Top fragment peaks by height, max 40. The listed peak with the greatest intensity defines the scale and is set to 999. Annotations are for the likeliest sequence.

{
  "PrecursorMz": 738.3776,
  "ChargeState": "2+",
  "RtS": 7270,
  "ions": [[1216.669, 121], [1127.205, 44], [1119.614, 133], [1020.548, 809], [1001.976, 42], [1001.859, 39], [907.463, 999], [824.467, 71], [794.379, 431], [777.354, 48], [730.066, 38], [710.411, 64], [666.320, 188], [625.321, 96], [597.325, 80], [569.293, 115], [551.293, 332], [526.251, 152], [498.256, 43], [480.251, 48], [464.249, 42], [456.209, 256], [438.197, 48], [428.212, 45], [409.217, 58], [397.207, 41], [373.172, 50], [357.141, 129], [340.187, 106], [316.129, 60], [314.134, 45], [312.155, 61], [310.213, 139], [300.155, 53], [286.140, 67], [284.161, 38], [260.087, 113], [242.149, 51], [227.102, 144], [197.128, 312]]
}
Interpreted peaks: 409.217 is y(3), 551.293 is y(5), 666.320 is y(6), 794.379 is y(7), 907.463 is y(8), 1020.548 is y(9), 1119.614 is y(10), 1216.669 is y(11), 260.087 is b(3), 357.141 is b(4), 456.209 is b(5), 569.293 is b(6), 777.354 is y(7)-NH3, 438.197 is b(5)-H2O, 428.212 is a(5), 197.128 is PV internal, 242.149 is LQ internal, 310.213 is PVI internal, 312.155 is DPV internal
Interpretation: SGDPVILQDAASFR (0.99)
Modified residues: none | Monoisotopic mass: 1474.7416 Da | Share of listed intensity explained: 76% | Backbone bonds with an ion: 8 of 13 | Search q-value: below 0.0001 | Organism: Chlorobaculum tepidum | Neutral mass: 1474.741 Da | Residues the ladder does not order: S1-D3, S12-R14

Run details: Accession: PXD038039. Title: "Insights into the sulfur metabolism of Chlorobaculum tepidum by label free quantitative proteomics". The material is from Chlorobaculum tepidum TLS. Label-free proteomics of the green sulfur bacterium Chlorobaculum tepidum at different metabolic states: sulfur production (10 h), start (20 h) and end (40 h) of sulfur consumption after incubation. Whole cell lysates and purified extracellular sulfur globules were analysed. Experimental condition: material: whole cell lysate; time: 40 hours post incubation. Enzymatic digestion was performed using trypsin. Fragmentation by HCD.